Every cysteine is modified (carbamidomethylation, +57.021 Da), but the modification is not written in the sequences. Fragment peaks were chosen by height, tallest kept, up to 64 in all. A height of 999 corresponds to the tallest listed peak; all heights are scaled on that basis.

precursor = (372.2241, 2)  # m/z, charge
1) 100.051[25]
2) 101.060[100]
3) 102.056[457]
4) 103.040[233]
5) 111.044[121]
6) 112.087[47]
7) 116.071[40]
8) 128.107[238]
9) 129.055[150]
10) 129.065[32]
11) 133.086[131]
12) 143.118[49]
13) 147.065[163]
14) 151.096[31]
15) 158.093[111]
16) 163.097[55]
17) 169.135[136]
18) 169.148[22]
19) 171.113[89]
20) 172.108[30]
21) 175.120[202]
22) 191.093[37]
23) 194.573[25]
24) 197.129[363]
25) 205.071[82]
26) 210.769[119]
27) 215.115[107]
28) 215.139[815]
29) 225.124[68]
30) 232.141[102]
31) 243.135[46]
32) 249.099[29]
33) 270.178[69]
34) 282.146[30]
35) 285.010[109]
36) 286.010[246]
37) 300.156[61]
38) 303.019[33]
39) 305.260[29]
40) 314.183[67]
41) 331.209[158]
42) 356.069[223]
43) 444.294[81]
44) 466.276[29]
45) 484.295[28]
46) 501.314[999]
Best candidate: (ac)-SLGLVGR (99%)
Mods: acetylation on the N-terminus
Molecular formula: C32H58N10O10
Monoisotopic mass: 742.4337 Da
Precursor error: -0.1 ppm
Explained intensity: 54%
Cleavages seen: 5 of 6
Measured neutral mass: 742.434 Da
Order taken from the database: S1-L2
Assignments:
y_5+: 501.314
a_2+: 215.139
a_1+: 102.056
y_1+: 175.120
y_3+: 331.209
y_1-NH3+: 158.093
y_2-NH3+: 215.115
y_2+: 232.141
internal LG: 171.113
y_4+: 444.294
b_2-H2O+: 225.124
y_3-NH3+: 314.183
b_3+: 300.156
internal LG-CO: 143.118
imm. R-NH3: 112.087
b_2+: 243.135
b_3-H2O+: 282.146

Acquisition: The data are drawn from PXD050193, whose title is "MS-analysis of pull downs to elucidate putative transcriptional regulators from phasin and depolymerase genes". Taxonomy: Cupriavidus necator H16. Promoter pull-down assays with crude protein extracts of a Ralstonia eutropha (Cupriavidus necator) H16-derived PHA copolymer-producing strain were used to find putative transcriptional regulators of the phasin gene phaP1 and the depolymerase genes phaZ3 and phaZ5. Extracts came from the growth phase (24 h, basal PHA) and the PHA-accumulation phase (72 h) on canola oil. Biotinylated promoter DNA on streptavidin magnetic beads pulled down proteins from French-press lysates. Eluates were separated by SDS-PAGE, then in-gel reduced, alkylated and trypsin-digested, and desalted on C18 StageTips. Analysis used a 50 cm C18 nanoLC column on a Q Exactive HF, DDA top10 HCD. Experimental condition: strain: Re2058/pCB113 (derived from H16); material: promoter pull-down eluate from crude protein extract; medium: mineral salts medium with canola oil and urea; treatment: promoter DNA pull-down. enzyme=trypsin. Data were collected on Q Exactive HF. Processing: isotope clusters collapsed and converted to charge 1; other peaks left as measured.